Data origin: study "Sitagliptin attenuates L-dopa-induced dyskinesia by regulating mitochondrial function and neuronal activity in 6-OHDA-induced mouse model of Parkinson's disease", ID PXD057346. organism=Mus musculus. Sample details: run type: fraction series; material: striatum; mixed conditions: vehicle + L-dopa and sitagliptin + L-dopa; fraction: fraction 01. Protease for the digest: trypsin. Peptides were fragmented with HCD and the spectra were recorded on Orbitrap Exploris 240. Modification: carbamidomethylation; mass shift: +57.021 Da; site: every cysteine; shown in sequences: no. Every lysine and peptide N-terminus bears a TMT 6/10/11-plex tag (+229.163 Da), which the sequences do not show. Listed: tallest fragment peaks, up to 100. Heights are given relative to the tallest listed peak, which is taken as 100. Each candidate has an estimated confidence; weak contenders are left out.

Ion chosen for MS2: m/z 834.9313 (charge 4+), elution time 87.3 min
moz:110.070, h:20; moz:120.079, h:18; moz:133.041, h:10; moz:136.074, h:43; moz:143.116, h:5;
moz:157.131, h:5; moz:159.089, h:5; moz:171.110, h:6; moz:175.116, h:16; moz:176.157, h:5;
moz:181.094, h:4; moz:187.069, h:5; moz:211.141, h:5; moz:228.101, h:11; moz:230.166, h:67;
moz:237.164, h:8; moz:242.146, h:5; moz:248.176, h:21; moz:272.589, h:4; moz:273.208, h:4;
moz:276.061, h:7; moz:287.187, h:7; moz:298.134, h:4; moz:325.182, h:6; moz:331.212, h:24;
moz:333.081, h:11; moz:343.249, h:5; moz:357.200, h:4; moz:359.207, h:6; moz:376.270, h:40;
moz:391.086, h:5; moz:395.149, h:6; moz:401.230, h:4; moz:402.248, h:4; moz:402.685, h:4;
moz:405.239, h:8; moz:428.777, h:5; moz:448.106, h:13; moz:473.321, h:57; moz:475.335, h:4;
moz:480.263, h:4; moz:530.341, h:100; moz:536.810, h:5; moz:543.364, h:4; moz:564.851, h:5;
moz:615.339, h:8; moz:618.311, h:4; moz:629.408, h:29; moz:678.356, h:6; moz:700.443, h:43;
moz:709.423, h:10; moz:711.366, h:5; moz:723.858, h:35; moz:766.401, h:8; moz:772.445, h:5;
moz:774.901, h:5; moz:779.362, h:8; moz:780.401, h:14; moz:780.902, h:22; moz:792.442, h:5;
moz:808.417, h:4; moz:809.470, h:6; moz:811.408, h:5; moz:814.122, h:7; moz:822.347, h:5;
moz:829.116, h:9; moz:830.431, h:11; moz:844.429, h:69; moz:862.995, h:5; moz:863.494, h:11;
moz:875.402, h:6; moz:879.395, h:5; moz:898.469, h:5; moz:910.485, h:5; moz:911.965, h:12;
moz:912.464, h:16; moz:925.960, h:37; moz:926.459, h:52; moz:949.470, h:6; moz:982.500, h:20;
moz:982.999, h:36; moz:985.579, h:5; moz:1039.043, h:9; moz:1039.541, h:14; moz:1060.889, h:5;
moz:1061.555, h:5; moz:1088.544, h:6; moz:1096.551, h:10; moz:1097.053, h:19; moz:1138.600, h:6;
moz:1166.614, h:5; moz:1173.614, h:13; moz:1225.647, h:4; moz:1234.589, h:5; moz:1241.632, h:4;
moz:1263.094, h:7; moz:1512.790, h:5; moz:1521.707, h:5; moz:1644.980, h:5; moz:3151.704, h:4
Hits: {"TPPQRPPPQ(deam)GCLQYILDCN(deam)GIAVGPK": 0.95}
Elemental formula: C142[13C]8H240N36[15N]2O43S2
Calculated mass: 3335.7412 Da
Precursor mass error: -13.5 ppm
Matched intensity: 68%
Backbone bonds with an ion: 16 of 25
Protein's organism: Mus musculus
Observed mass: 3335.696 Da
What each peak is: y3 = 530.34 | b13++ = 844.43 | tag ion = 230.17 | y2 = 473.32 | b14++ isotope = 926.46 | imm(Y) = 136.07 | y5 = 700.44 | y1 = 376.27 | b14++ = 925.96 | b15++ isotope = 983.00 | b11++ = 723.86 | y4 = 629.41 | b1 = 331.21 | b12++ isotope = 780.90 | b15++ = 982.50 | b17++ isotope = 1097.05 | b12++ = 780.40 | b16++ isotope = 1039.54 | internal DCN(deam)G = 448.11 | internal CN(deam)G = 333.08 | precursor-H2O++++ = 830.43 | b17++ = 1096.55 | imm(C(cam)) = 133.04 | b16++ = 1039.04 | b9++ = 615.34 | b5++ = 405.24 | y2++ = 237.16 | internal DC = 276.06 | b5 = 809.47 | internal AVGP = 325.18 | internal GI = 171.11 | y11-H2O++ = 678.36 | b5-NH3 = 792.44 | internal DCN(deam) = 391.09 | y8 = 985.58 | internal GI-CO = 143.12 | internal Q(deam)G = 187.07 | internal LQ = 242.15